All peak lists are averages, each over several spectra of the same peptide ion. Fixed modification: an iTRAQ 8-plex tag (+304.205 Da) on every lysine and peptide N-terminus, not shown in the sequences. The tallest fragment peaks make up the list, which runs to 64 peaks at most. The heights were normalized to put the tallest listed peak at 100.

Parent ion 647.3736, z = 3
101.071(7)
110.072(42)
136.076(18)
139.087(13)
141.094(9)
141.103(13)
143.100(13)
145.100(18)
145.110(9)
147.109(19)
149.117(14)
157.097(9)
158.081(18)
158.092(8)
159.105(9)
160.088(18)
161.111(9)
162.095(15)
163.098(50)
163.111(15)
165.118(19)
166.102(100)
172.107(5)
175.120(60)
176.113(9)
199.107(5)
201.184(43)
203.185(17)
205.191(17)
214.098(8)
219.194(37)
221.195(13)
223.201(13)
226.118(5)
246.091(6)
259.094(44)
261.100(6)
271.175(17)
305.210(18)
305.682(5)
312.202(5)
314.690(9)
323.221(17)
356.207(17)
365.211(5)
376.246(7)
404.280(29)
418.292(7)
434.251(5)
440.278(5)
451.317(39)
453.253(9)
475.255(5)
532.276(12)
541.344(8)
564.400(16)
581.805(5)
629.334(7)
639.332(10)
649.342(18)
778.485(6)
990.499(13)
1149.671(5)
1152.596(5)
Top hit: VHSTYGNVDVLK
P(correct): 99%
Lower-ranked matches: none found
Formula: C73[13C]14H142N22[15N]2O25
Intensity explained: 25%
Cleavages seen: 10 of 11
Assignments:
- 110.072: immonium H
- 136.076: immonium Y
- 271.175: b(2)^2+
- 305.210: tag ion
- 305.682: b(3)-H2O^2+
- 314.690: b(3)^2+
- 356.207: b(4)-H2O^2+
- 365.211: b(4)^2+
- 404.280: b(1)
- 451.317: y(1)
- 475.255: b(6)^2+
- 532.276: b(7)^2+
- 541.344: b(2)
- 564.400: y(2)
- 581.805: b(8)^2+
- 639.332: b(9)^2+
- 778.485: y(4)

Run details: Sample species: Escherichia coli. MS2 fragmentation method: HCD.